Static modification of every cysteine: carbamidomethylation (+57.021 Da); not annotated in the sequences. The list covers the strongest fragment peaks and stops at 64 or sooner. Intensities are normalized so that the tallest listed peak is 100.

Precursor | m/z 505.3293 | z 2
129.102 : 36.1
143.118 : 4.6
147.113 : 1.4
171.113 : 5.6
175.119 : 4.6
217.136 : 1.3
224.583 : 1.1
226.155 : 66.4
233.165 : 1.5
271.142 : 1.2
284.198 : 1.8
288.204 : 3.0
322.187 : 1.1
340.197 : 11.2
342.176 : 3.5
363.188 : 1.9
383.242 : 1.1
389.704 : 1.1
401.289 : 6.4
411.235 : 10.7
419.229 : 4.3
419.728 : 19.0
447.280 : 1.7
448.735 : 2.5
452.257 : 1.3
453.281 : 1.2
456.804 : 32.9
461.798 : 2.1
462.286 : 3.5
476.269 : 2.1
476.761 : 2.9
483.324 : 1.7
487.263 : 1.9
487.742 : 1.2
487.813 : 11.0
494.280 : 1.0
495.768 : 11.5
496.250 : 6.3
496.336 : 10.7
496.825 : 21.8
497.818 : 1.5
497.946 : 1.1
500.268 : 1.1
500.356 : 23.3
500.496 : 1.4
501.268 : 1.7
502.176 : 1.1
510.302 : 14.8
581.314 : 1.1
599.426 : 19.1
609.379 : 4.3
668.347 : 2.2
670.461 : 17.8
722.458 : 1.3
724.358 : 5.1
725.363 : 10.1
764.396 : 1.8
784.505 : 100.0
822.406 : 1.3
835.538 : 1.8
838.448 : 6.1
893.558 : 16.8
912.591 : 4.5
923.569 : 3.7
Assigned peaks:
- y1, 175.119
- y2, 288.204
- y3, 401.289
- y4, 500.356
- y5, 599.426
- y6, 670.461
- y7, 784.505
- y8, 912.591
- y8^2+, 456.804
- b2, 226.155
- b3, 340.197
- b4, 411.235
- b5, 510.302
- b6, 609.379
- b7, 722.458
- b8, 835.538
- y4-NH3, 483.324
- b3-H2O, 322.187
- a4, 383.242
- int. AV-CO, 143.118
- int. AV, 171.113
Sequence: PKNAVVILR (prob. 99%)
PTMs: none; Mass error: -0.3 ppm; Matched intensity: 61%; Backbone bonds with an ion: 8 of 8; Neutral mass: 1008.644 Da

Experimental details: Sample details: run type: standard. Peptides were fragmented with HCD. The sample consists of synthetic peptides.